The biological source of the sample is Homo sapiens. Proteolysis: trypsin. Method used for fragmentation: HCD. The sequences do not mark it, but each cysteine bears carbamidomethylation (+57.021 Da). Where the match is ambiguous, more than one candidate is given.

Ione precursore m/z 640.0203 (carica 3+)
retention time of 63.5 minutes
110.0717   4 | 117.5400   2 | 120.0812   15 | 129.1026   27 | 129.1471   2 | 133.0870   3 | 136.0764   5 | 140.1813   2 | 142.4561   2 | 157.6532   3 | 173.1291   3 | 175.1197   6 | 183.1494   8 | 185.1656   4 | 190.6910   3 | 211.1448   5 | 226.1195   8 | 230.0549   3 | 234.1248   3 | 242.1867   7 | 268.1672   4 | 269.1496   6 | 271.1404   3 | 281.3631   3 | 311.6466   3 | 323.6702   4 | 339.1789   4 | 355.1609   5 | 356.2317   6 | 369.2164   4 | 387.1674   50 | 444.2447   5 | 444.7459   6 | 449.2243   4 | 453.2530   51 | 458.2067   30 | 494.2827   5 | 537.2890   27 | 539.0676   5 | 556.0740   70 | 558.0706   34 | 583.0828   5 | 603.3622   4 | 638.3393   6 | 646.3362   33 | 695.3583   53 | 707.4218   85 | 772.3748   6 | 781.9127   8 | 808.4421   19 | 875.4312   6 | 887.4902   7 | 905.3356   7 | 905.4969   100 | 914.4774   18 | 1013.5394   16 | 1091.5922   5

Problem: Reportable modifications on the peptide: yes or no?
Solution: No, none to report.

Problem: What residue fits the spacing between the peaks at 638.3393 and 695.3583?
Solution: They sit 57.0190 apart, and that matches glycine (G) (residue mass 57.0215).

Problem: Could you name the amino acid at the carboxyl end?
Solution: The residue is arginine (R).

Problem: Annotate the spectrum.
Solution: y(1) = 175.12; y(4) = 537.29; y(4)++ = 269.15; y(5) = 638.34; y(6) = 695.36; y(7) = 808.44; y(8) = 905.50; y(8)++ = 453.25; y(14)++ = 781.91; b(2) = 242.19; b(3) = 356.23; b(8) = 914.48; b(9) = 1013.54; y(6)-H2O++ = 339.18; y(8)-H2O = 887.49; y(8)-H2O++ = 444.24; y(8)-NH3++ = 444.75; b(8)-NH3++ = 449.22; internal-PL-CO = 183.15; internal-PL = 211.14; internal-PQ = 226.12; internal-PLG = 268.17; internal-PQE = 355.16; internal-PLGT = 369.22; immonium H = 110.07; immonium F = 120.08

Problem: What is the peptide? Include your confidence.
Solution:
#1 LKNPQEGFVPLGTPHQR (99%)